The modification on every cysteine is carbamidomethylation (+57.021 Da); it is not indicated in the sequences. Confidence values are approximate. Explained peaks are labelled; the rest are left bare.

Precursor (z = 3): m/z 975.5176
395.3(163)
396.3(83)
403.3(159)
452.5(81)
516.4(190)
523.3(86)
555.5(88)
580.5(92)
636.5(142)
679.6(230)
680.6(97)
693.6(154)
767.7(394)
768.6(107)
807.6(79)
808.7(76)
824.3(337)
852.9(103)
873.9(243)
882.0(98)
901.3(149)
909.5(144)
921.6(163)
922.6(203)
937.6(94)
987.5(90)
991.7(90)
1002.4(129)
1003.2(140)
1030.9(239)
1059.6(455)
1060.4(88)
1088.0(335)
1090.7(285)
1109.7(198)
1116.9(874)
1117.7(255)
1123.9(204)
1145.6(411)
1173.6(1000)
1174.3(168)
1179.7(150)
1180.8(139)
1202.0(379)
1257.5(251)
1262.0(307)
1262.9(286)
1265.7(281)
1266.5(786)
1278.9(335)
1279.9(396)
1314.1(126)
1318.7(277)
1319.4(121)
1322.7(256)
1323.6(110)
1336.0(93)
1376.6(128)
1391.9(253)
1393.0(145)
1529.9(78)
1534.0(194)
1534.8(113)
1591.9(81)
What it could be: no confident match

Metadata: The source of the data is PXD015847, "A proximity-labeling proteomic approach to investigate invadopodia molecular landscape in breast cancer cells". Source organism: Homo sapiens. BioID proximity biotinylation was used to map the in-cell neighbours of the invadopodia protein Tks5 in MDA-MB-231 breast cancer cells seeded on gelatin. Biotinylated proteins captured from cells expressing full-length Tks5-BirA*, PX-domain-deleted Tks5-BirA* (short form, not localized to invadopodia) or BirA* alone were compared by label-free quantification, with biological duplicates each injected three times. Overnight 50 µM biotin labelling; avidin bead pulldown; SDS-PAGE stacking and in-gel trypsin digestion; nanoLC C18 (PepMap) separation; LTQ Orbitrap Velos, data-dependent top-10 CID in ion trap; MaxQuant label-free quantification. Sample details: strain: MDA-MB-231; material: cells; extract: avidin pulldown of biotinylated proteins. Digested with trypsin. The peptides were measured on LTQ Orbitrap Velos. Fragment masses are of low resolution, good to about 0.5 m/z.